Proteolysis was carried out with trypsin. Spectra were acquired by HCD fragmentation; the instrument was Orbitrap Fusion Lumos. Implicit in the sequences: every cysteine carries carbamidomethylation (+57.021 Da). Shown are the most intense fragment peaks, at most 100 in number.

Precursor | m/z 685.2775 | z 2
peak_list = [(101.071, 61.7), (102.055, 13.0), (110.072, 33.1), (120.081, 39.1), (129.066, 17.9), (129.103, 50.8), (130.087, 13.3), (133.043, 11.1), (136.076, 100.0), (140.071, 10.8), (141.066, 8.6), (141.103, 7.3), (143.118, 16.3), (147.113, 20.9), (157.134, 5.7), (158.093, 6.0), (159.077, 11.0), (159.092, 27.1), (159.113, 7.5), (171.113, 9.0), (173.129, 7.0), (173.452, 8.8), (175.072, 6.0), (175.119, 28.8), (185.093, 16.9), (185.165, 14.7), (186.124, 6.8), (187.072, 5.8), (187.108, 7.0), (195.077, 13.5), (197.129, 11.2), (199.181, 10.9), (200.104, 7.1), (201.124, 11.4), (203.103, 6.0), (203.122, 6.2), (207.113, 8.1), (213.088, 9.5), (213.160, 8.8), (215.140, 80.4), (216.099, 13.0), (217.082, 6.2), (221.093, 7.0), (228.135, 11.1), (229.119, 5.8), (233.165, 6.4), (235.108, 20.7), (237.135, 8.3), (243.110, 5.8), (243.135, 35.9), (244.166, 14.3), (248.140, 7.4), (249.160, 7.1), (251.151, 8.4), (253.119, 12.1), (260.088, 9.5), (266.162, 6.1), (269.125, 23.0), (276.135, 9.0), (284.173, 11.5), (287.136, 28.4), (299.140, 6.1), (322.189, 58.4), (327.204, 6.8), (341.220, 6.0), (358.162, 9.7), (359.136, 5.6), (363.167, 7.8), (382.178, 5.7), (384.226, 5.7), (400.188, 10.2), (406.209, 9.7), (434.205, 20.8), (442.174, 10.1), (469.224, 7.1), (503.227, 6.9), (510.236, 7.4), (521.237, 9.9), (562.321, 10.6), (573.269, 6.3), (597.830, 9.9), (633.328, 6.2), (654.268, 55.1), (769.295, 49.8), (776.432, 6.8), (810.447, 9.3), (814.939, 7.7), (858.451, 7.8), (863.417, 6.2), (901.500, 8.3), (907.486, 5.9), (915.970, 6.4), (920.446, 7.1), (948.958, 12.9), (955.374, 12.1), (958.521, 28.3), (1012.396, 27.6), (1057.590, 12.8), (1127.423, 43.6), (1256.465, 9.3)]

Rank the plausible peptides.
IEDGWDGCDFR 0.99

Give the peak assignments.
a_2 (215.140), y_2 (322.189), y_5 (654.268), y_6 (769.295), y_9 (1127.423), imm F (120.081), b_2 (243.135), y_1 (175.119), y_8 (1012.396), imm W (159.092), imm E (102.055), y_7 (955.374), imm C(cam) (133.043), b_3 (358.162), y_10 (1256.465), y_1-NH3 (158.093), DGW internal (359.136)